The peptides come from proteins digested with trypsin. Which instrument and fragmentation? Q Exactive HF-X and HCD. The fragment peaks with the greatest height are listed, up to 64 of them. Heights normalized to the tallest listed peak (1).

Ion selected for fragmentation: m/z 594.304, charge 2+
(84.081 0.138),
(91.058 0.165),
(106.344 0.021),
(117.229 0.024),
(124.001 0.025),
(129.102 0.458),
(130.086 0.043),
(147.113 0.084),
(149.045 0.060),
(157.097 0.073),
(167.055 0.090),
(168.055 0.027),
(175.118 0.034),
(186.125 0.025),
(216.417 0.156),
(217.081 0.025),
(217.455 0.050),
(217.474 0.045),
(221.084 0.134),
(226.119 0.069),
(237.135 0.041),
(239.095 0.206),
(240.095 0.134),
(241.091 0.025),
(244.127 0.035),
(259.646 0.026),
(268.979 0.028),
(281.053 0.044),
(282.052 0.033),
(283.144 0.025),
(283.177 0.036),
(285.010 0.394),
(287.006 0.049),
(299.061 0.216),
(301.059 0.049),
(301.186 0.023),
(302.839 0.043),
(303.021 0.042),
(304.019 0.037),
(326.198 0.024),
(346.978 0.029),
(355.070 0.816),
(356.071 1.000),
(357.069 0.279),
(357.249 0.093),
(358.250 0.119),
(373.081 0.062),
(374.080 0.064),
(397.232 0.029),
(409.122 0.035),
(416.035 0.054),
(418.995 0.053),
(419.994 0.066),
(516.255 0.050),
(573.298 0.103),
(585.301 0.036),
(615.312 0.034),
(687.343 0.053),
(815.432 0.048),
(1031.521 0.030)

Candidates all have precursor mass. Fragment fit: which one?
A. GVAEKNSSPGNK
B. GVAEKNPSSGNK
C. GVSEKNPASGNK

C - GVSEKNPASGNK. Matches (b and y ions) = 4 for A, 4 for B and 9 for C.

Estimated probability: 0.99
Peak labels: imm. K-NH3 (84.081), a_2 (129.102), y_1-NH3 (130.086), y_1 (147.113), b_2 (157.097), b_3-H2O (226.119), b_3 (244.127), y_10++ (516.255), y_6 (573.298), prec-H2O++ (585.301), b_6 (615.312), y_7 (687.343), y_8 (815.432), y_10 (1031.521)